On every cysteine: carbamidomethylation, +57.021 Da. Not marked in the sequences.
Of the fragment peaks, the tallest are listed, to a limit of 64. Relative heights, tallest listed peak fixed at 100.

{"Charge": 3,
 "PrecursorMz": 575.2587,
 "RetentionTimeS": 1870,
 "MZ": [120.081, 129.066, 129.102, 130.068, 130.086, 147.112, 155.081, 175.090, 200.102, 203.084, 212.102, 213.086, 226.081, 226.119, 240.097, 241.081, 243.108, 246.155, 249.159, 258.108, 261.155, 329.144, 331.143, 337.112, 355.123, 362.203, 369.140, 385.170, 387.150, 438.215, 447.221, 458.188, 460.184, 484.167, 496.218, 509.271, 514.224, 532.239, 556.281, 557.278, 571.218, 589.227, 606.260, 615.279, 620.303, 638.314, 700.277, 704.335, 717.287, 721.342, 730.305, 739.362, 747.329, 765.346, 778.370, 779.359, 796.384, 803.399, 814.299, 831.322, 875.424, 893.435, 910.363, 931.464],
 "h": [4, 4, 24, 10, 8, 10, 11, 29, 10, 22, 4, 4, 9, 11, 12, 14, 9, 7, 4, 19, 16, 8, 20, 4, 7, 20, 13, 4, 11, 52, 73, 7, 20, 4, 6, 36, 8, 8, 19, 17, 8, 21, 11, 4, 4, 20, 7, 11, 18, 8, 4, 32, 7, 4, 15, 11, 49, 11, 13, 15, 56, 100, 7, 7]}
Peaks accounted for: 120.081 = Imm-F | 129.102 = y1-H2O+ | 130.086 = y1-NH3+ | 147.112 = y1+ | 155.081 = PG internal | 175.090 = a2+ | 200.102 = AQ internal | 203.084 = b2+ | 212.102 = NP internal | 240.097 = QE-H2O internal | 243.108 = QN internal | 258.108 = QE internal | 261.155 = y2+ | 329.144 = AQE internal | 331.143 = b3+ | 362.203 = y3+ | 369.140 = QEE-H2O internal | 385.170 = PGTE internal | 387.150 = QEE internal | 438.215 = y8-H2O++ | 447.221 = y8++ | 458.188 = AQEE internal | 460.184 = b4+ | 509.271 = y4+ | 532.239 = PGTEF internal | 571.218 = b5-H2O+ | 589.227 = b5+ | 620.303 = y5-H2O+ | 638.314 = y5+ | 717.287 = b6+ | 739.362 = y6+ | 778.370 = y7-H2O+ | 779.359 = y7-NH3+ | 796.384 = y7+ | 814.299 = b7-NH3+ | 831.322 = b7+ | 875.424 = y8-H2O+ | 893.435 = y8+ | 910.363 = b8-H2O+
Match: MAQEEQNPGTEFTNK
ID confidence: 99%
Alternative assignments: none
PTMs: none
Intensity explained: 80%
Residues the ladder does not order: M1-A2

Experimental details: The sample is from Homo sapiens. Peptides were generated by digestion with trypsin. The technique used to fragment the peptides was HCD.